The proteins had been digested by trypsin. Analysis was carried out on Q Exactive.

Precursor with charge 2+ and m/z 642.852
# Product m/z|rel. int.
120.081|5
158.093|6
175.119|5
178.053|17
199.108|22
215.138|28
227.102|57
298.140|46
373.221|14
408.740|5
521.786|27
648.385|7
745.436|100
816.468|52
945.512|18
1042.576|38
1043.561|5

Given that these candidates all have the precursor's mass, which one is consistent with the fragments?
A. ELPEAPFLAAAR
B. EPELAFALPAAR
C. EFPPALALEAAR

A = ELPEAPFLAAAR. Matched b and y ions per candidate: 9 for A, 6 for B and 1 for C.

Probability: 99%
Interpreted peaks:
imm F 120.081
y1-NH3 158.093
y1 175.119
PE-CO internal 199.108
a2 215.138
PE internal 227.102
PEA internal 298.140
y7 2+ 373.221
y8 2+ 408.740
y10 2+ 521.786
y6 648.385
y7 745.436
y8 816.468
y9 945.512
y10 1042.576